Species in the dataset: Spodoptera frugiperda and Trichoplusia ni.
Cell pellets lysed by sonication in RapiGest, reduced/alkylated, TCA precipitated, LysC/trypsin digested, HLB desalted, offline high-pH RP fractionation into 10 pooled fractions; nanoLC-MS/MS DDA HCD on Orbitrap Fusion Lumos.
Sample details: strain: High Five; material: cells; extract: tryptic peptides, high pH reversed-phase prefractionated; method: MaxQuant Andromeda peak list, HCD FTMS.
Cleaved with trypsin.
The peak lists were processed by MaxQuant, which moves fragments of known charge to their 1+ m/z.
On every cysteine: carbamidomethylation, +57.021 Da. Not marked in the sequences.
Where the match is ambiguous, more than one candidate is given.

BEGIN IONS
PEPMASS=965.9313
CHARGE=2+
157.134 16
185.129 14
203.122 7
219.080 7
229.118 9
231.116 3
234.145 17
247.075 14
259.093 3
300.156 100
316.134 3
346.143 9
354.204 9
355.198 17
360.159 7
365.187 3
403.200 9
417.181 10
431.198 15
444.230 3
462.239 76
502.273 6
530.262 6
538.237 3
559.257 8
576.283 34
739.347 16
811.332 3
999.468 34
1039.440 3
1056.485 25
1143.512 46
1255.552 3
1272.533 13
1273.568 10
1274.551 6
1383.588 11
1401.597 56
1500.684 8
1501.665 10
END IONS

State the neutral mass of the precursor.
From (m/z − 1.00728) × 2 we get 1929.848 Da.

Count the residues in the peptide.
17 residues long.

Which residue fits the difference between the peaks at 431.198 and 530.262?
gap=99.064; residue=valine (V); residue mass=99.068

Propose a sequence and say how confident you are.
1. ALDMVEESGPYYNPMSK, confident

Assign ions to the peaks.
157.13 a2 | 185.13 b2 | 203.12 internal-MV-CO | 219.08 internal-MS | 229.12 internal-LD | 231.12 internal-MV | 234.15 y2 | 247.08 internal-DM | 259.09 internal-EE | 300.16 b3 | 316.13 internal-PMS | 346.14 internal-DMV | 360.16 internal-LDM | 365.19 y3 | 403.20 a4 | 431.20 b4 | 444.23 y4-H2O | 462.24 y4 | 502.27 a5 | 530.26 b5 | 559.26 y5-NH3 | 576.28 y5 | 739.35 y6 | 999.47 y8 | 1056.49 y9 | 1143.51 y10 | 1383.59 y12-H2O | 1401.60 y12 | 1500.68 y13

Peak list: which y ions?
y2, y3, y4, y5, y6, y8, y9, y10, y12 and y13.

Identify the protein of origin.
Uncharacterized protein LOC113494928 isoform X1 (LOC113494928, A0A7E5VLU0, Trichoplusia ni), residues 694 to 710.

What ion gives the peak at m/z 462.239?
That's y4 at m/z 462.239, in other words the last 4 residues (PMSK), charge 1+.